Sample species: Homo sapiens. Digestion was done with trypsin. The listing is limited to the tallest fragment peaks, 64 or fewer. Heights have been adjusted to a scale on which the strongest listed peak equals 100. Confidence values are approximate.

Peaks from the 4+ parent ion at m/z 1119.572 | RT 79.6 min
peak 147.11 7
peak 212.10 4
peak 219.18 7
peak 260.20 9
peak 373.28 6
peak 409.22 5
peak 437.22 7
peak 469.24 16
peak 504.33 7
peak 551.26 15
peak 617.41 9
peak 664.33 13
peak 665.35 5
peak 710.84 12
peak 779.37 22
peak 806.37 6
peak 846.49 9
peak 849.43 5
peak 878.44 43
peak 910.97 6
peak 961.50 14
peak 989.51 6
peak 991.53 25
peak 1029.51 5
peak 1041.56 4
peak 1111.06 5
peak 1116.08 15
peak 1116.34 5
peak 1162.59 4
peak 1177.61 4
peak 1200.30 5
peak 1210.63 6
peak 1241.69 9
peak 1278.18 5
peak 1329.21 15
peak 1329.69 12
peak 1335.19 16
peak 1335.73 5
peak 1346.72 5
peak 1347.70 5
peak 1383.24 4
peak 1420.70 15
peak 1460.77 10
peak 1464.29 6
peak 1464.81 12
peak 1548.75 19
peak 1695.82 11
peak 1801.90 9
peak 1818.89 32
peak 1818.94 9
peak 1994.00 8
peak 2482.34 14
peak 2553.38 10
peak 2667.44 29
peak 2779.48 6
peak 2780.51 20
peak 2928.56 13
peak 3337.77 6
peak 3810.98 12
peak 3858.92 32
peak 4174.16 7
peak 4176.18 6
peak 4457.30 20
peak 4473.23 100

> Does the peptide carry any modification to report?
Nope.

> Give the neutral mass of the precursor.
4474.259 Da, found by subtracting 1.00728 from the m/z and multiplying the difference by 4.

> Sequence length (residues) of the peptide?
It has 40 residues.

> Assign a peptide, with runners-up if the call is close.
LGEHNIDVLEGNEQFINAAKIITHPNFNGNTLDNDIMLIK [99%]

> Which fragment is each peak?
147.11 is y1 | 260.20 is y2 | 373.28 is y3 | 504.33 is y4 | 617.41 is y5 | 846.49 is y7 | 961.50 is y8 | 1346.72 is y12 | 1460.77 is y13 | 1818.89 is y16 | 2482.34 is y22 | 1241.69 is y22++ | 2553.38 is y23 | 2667.44 is y24 | 2780.51 is y25 | 1464.29 is y26++ | 4176.18 is y37 | 437.22 is b4 | 551.26 is b5 | 664.33 is b6 | 779.37 is b7 | 878.44 is b8 | 991.53 is b9 | 1177.61 is b11 | 1420.70 is b13 | 710.84 is b13++ | 1548.75 is b14 | 1695.82 is b15 | 1994.00 is b18 | 1329.21 is b24++ | 1210.63 is b33+++ | 3858.92 is b35 | 1329.69 is y12-NH3 | 665.35 is y12-NH3++ | 1801.90 is y16-NH3 | 3337.77 is y30-H2O | 409.22 is a4 | 212.10 is internal-PN

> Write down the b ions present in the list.
b4, b5, b6, b7, b8, b9, b11, b13, b14, b15, b18, b24, b33 and b35.

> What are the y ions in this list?
y1, y2, y3, y4, y5, y7, y8, y12, y13, y16, y22, y23, y24, y25, y26 and y37.

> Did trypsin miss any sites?
n = 1; after K20.